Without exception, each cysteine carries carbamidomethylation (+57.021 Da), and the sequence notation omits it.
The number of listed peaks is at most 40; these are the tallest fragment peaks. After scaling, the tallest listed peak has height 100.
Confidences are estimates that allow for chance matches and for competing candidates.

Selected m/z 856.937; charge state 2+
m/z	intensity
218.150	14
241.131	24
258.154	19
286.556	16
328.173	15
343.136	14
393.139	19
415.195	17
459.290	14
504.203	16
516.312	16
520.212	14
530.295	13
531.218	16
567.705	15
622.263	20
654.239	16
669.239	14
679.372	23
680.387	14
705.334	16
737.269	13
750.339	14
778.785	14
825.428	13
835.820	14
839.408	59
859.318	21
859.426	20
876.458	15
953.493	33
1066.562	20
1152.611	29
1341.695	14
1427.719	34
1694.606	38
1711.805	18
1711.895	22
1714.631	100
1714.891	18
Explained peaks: 218.150 (y2), 459.290 (y4), 516.312 (y5), 679.372 (y6), 839.408 (y7), 1152.611 (y10), 1427.719 (y13)
Assignment: WVSSTSLLCYGQIAK, confident, 99%
Elemental formula: C77H121N19O23S; Intensity explained: 22%; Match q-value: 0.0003; Organism: Mus musculus; Observed mass: 1711.859 Da; Order taken from the database: W1-V2, S3-T5, S6-L8, Q12-I13, A14-K15

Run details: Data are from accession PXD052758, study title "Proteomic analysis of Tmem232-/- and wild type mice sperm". This sample is of Mus musculus origin. Conditions of this sample: material: sperm from caudal epididymis; time: 8 weeks old; multiplexed genotypes: Tmem232 knockout and wild type. The digestion used trypsin. Instrument used: timsTOF Pro. The software merged each recognised isotope cluster into one peak at charge 1.